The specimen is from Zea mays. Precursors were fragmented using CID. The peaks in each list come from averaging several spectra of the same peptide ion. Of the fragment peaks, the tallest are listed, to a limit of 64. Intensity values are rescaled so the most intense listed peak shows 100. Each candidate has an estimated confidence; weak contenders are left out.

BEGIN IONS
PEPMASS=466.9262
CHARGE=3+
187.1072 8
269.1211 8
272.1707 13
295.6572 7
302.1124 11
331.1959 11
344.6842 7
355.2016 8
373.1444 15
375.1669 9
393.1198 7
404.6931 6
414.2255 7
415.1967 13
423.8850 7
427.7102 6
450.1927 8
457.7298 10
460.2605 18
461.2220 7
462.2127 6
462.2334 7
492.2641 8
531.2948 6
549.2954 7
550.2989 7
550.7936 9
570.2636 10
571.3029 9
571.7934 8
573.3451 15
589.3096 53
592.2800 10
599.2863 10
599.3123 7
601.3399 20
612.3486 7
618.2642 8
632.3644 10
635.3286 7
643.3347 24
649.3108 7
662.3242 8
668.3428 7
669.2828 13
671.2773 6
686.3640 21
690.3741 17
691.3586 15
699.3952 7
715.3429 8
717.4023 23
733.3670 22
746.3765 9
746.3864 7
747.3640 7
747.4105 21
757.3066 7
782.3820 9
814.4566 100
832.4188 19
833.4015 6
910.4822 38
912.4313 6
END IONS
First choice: IWDAVPKPHAHK
Certainty: 99%
Competing matches: none close
Modified residues: none
Monoisotopic mass: 1397.7568 Da
Order not shown by the fragments: A4-V5, A10-K12
Fragment assignments: [(355.2016, "y3 +AHK"), (492.2641, "y4 +H"), (589.3096, "y5 +P"), (717.4023, "y6 +K"), (814.4566, "y7 +P"), (550.2989, "y10(2+) +DAV"), (643.3347, "y11(2+) +W"), (415.1967, "b3 +IWD"), (549.2954, "b10-18(2+)"), (272.1707, "a2"), (373.1444, "internal WDA"), (460.2605, "internal PKPH"), (531.2948, "internal PKPHA"), (550.7936, "y10(2+) 13C")]